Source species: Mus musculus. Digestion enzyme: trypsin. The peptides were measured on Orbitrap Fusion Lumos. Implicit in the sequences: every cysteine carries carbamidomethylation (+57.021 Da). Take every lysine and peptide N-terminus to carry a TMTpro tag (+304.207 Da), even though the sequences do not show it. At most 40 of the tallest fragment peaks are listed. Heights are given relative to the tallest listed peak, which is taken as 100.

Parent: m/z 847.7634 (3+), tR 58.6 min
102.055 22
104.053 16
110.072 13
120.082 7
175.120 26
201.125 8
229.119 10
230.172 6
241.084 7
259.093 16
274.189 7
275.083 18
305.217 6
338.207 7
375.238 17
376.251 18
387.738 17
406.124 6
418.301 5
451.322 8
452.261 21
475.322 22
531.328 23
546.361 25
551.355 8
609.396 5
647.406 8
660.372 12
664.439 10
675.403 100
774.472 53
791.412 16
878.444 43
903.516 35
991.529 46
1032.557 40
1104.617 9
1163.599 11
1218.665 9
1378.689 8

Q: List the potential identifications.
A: AVAEVEEMCNILSMEGVTVR
Probability: 99%

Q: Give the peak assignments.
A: 175.12 y1, 274.19 y2, 375.24 y3, 531.33 y5, 660.37 y6, 791.41 y7, 878.44 y8, 991.53 y9, 1104.62 y10, 1218.67 y11, 1378.69 y12, 376.25 b1, 475.32 b2, 546.36 b3, 675.40 b4, 774.47 b5, 903.52 b6, 1032.56 b7, 1163.60 b8, 647.41 a4, 201.13 int. LS, 229.12 int. EV, 241.08 int. EE-H2O, 259.09 int. EE, 275.08 int. CN, 406.12 int. MCN, 102.06 imm E, 104.05 imm M, 305.22 cleaved tag

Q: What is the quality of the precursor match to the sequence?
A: Theoretical m/z 847.7609; mass error +2.9 ppm.

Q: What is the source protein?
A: Glycine amidinotransferase, mitochondrial (Gatm, Q9D964), residues 123 to 142.

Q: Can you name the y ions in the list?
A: y1, y2, y3, y5, y6, y7, y8, y9, y10, y11 and y12.

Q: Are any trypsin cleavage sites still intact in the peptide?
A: There are none.